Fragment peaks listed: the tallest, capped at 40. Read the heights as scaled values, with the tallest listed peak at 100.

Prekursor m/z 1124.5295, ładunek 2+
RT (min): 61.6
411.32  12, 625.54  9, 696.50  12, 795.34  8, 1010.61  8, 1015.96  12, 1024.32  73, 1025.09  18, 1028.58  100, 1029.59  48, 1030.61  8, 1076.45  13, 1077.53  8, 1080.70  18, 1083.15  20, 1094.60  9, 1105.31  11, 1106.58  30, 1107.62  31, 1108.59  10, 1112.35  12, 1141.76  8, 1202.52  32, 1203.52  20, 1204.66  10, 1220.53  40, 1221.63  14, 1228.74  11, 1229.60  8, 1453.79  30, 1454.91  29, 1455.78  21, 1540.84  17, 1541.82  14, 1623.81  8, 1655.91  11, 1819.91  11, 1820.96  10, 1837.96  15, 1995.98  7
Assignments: [(411.32, "y4"), (625.54, "y6"), (696.50, "y7"), (795.34, "b7"), (1010.61, "y10-H2O"), (1024.32, "y19^2+"), (1028.58, "y10"), (1029.59, "y10 isotope"), (1107.62, "b10"), (1108.59, "b10 isotope"), (1141.76, "y11"), (1202.52, "b11-H2O"), (1203.52, "b11-H2O isotope"), (1220.53, "b11"), (1221.63, "b11 isotope"), (1228.74, "y12"), (1229.60, "y12 isotope"), (1453.79, "y14"), (1454.91, "y14 isotope"), (1540.84, "y15"), (1541.82, "y15 isotope"), (1623.81, "b15"), (1655.91, "y16"), (1819.91, "b17-H2O"), (1837.96, "b17"), (1995.98, "b19")]
Possible identities:
1. SNPYMDSPQSIGFQATISAPH (high)
Error: +7.9 ppm; Matched intensity: 75%; Cleavages seen: 11 of 20; Protein match: Protein-L-isoaspartate(D-aspartate) O-methyltransferase (Pcmt1, P23506); Protein's organism: Mus musculus; Observed mass: 2247.044 Da; Termini: one end was not made by the enzyme; Residues whose order the peaks leave open: S1-N2, P3-M5, P8-Q9, G12-Q14, T16-I17, S18-A19, P20-H21

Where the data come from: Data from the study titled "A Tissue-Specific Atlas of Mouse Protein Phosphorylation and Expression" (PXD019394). Organism of origin: Mus musculus. Sample conditions: run type: fraction series; material: brain; extract: whole proteome, in-gel tryptic digest; fraction: 11. Proteins were proteolysed with trypsin. Instrument used: LTQ Orbitrap. Fragmentation used: CID. Fragments were measured at unit resolution, so match them within 0.5 m/z.